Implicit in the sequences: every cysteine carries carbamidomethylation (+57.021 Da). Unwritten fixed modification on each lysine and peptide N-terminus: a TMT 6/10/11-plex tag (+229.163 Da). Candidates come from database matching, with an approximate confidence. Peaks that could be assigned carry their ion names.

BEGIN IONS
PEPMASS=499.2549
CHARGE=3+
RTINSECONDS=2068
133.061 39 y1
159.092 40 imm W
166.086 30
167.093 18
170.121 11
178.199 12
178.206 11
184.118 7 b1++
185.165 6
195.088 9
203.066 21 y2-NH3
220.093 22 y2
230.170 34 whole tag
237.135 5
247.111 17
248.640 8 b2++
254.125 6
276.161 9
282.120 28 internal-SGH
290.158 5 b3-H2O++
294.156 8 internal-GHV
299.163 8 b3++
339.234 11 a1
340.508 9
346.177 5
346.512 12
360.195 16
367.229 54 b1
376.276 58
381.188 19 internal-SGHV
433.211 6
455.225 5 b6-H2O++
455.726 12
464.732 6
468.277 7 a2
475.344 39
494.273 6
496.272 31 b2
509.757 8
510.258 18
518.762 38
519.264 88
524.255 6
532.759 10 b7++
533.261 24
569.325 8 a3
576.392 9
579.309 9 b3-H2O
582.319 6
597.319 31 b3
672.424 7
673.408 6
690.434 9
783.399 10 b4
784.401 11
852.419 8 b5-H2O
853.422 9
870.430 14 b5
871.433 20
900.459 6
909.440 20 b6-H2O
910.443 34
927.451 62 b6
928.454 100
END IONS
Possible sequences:
* HETWSGHVISN [secure, 99%]
Chemical formula: C63[13C]4H99N18[15N]O20
Monoisotopic mass: 1494.7418 Da
Share of listed intensity explained: 42%
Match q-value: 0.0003
From protein: Calcium-regulated heat stable protein 1 (Carhsp1, Q9CR86)
Location: 138-148
Organism: Mus musculus
Residues whose order the peaks leave open: V8-I9

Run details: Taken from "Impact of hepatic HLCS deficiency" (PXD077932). Taxonomy: Mus musculus. Sample conditions: run type: fraction series; material: liver; genotype: Hlcs floxed; time: 24 h fasted; tmt mix: eGFP-injected control and iCre-injected Hlcs liver knockout; fraction: 16. Peptides were produced with trypsin as the protease. Acquisition details: instrument Orbitrap Fusion Lumos, fragmentation HCD.